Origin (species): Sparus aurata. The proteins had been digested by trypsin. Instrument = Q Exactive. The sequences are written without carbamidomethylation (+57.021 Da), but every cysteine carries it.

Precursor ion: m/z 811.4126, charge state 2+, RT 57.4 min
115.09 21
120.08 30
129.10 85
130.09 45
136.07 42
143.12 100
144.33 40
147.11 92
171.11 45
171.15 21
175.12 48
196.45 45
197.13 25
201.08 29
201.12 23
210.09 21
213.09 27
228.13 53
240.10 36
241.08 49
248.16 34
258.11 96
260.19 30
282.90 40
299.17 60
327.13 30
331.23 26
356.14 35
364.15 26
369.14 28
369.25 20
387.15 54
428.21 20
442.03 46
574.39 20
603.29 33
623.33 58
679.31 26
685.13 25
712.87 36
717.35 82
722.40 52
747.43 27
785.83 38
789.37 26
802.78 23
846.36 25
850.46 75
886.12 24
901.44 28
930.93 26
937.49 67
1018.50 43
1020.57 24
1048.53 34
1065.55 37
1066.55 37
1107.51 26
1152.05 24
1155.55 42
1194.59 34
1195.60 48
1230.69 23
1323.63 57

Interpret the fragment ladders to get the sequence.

For precursor m/z 811.4126 and charge 2+: neutral mass 1620.811 Da.

y ions, from the C-terminus, starting at water plus a proton (19.018):
y1 147.11: +128.09 = K
y2 260.19: +113.08 = L/I
y3 331.23: +71.04 = A
y5 623.33: +292.10 = a gap that may be E + Y (this step gives no order)
y6 722.40: +99.07 = V
y? 850.46: +128.06 = a gap that may be Q, or A + G (this step gives no order)
y? 937.49: +87.03 = S
y? 1065.55: +128.06 = Q
y? 1194.59: +129.04 = E
y? 1323.63: +129.04 = E
What remains between the final y ion and the whole peptide (MH+)? 298.19 = a stretch that the mass alone does not identify

Reading from the N-terminal end, the b series starts at a proton (1.007):
b2 171.11: +170.10 = a gap that may be A + V, or G + L/I (this step gives no order)
b3 299.17: +128.06 = Q
b4 428.21: +129.04 = E

Result: [gap 170.10]QEEQS[gap 128.06]V[gap 292.10]ALK, incomplete where a mass is shown. L stands for leucine or isoleucine, which have the same mass.

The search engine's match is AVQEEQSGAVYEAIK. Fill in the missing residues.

AV accounts for the 170.10 gap (calc. 170.106).
GA accounts for the 128.06 gap (calc. 128.059).
YE accounts for the 292.10 gap (calc. 292.106).
The peptide's calculated mass is 1620.800 Da.

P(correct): 90%
Assignments: 129.10 = y1-H2O; 130.09 = y1-NH3; 136.07 = Y immonium; 143.12 = a2; 147.11 = y1; 171.11 = b2; 228.13 = int GAV; 260.19 = y2; 299.17 = b3; 331.23 = y3; 364.15 = int YEA; 369.14 = int QEE-H2O; 387.15 = int QEE; 428.21 = b4; 623.33 = y5; 717.35 = y13-H2O^2+; 722.40 = y6; 850.46 = y8; 937.49 = y9; 1048.53 = y10-NH3; 1065.55 = y10; 1066.55 = y10 M+1; 1194.59 = y11; 1195.60 = y11 M+1; 1323.63 = y12
Likely co-fragmented peptide: VVLGVHSLSQPEETK (2+, m/z 811.94): 248.16 = y2; 369.25 = b4; 603.29 = y5; 1018.50 = y9; 1020.57 = b10; 1155.55 = y10